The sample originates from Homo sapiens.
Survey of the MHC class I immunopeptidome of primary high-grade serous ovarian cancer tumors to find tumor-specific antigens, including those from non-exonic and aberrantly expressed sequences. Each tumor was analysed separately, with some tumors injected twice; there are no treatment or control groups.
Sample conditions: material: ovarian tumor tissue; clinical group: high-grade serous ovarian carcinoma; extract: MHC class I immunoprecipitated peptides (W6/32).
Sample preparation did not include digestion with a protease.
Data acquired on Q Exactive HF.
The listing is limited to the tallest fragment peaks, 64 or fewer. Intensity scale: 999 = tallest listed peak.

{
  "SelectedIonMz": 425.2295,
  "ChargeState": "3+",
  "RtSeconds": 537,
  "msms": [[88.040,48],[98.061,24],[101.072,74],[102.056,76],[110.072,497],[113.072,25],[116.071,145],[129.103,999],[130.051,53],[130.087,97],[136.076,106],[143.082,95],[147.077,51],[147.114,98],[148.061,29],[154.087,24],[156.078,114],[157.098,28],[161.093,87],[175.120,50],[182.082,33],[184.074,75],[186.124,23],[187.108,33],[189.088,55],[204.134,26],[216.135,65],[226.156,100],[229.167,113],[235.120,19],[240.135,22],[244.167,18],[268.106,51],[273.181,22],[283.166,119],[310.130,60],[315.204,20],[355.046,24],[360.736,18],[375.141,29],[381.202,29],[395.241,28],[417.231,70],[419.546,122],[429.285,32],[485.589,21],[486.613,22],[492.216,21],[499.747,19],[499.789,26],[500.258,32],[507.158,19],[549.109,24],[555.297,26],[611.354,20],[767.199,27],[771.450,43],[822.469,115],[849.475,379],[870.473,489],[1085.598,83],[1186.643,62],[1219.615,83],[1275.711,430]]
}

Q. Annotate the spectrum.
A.
- 101.072: imm(Q)
- 102.056: imm(E)
- 129.103: y1-H2O
- 130.087: y1-NH3
- 147.114: y1
- 161.093: a2
- 186.124: y2-H2O
- 187.108: y2-NH3
- 189.088: b2
- 204.134: y2
- 315.204: y3-NH3
- 429.285: y4
- 499.789: y9^2+
- 870.473: y8
- 1085.598: y10
- 1186.643: y11

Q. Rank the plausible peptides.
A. STSKPQESPKGK [99%]

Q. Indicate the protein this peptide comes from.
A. DNA repair protein XRCC1 (XRCC1, P18887), residues 234 to 245.

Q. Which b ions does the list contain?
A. b2.

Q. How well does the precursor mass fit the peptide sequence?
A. Compared with the calculated m/z (425.2297), the error amounts to -0.6 ppm.

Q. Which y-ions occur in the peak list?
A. y1, y2, y4, y8, y9, y10 and y11.